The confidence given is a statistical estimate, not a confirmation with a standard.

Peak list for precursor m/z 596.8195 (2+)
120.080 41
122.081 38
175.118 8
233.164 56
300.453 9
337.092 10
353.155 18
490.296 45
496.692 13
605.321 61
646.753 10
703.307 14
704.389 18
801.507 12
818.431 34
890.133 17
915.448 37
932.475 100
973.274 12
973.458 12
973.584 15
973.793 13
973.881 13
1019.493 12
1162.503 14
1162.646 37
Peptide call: FLNNVDLTTR, firm
Elemental formula: C52H85N15O17
Calculated monoisotopic mass: 1191.6248 Da
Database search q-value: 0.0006
Protein match: Uncharacterized protein (SS50377_12332, V6LSJ0)
Position in protein: 1191-1200
Organism: Spironucleus salmonicida
Marked peaks: F immonium 120.08, y1 175.12, a2 233.16, y4 490.30, y5 605.32, y6 704.39, y7 818.43, y8-17 915.45, y8 932.48

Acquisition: Organism(s): Spironucleus salmonicida. The protease here was trypsin. Source instrument: Orbitrap Fusion Lumos.